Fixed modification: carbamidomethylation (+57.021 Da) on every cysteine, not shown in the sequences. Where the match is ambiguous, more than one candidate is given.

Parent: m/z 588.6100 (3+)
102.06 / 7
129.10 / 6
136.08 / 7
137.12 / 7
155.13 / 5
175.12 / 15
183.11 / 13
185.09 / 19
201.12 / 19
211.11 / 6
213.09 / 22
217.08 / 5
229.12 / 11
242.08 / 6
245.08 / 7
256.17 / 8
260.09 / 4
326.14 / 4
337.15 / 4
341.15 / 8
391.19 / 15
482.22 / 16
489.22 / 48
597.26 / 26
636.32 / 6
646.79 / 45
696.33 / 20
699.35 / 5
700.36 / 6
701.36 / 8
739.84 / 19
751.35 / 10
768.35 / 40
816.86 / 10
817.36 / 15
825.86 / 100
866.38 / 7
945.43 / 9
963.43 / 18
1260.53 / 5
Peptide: LN(+0.98)GSVVTDGEREDSER
Probability: 0.99
Calculated monoisotopic mass: 1762.7970 Da | Bond coverage: 9 of 15 | From protein: Tubulin-specific chaperone cofactor E-like protein (TBCEL, Q5QJ74) | Residues: 287-302 | Protein's organism: Homo sapiens | Precursor neutral mass: 1762.808 Da | Stretches of unproven order: T7-D8, G9-D13, S14-E15
Marked peaks: imm(E) (102.06); y1 (175.12); a2 (201.12); b2-H2O (211.11); internal TD (217.08); b2 (229.12); internal N(+0.98)GS-H2O (242.08); internal ED (245.08); internal N(+0.98)GS (260.09); y3 (391.19); y8²⁺ (489.22); y10²⁺ (597.26); y11²⁺ (646.79); y12²⁺ (696.33); y13²⁺ (739.84); y14²⁺ (768.35); y15-H2O²⁺ (816.86); y15-NH3²⁺ (817.36); y15²⁺ (825.86)

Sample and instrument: Source species: Homo sapiens. The sample: material: prostate tissue, formalin-fixed paraffin-embedded; method: Super-SILAC spike-in standard, SAX fractionation, Q Exactive; extract: whole cell protein extract, FASP digest. The proteins underwent trypsin digestion. Fragmentation | HCD.